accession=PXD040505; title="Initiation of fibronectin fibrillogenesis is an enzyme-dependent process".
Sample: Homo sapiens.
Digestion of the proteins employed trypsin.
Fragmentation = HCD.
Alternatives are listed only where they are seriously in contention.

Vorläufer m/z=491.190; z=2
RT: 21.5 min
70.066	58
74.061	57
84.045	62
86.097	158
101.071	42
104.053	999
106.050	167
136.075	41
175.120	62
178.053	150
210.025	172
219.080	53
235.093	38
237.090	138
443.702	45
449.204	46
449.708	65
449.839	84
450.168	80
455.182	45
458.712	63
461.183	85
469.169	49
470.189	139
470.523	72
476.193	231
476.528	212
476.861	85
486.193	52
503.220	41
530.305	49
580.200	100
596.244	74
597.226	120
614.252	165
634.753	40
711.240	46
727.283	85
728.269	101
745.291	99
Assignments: imm E-H2O at 84.045, a_1 at 101.071, imm M at 104.053, y_1 at 106.050, y_2-H2O at 219.080, y_2 at 237.090, b_5-NH3 at 469.169, b_5 at 486.193, b_6-H2O at 596.244, b_6-NH3 at 597.226, b_6 at 614.252, b_7-H2O at 727.283, b_7-NH3 at 728.269, b_7 at 745.291
Call: QGENGQMMS
Reliability: 99%
Modifications: none | Formula: C36H60N12O16S2 | Intensity explained: 49% | Cleavages seen: 4 of 8 | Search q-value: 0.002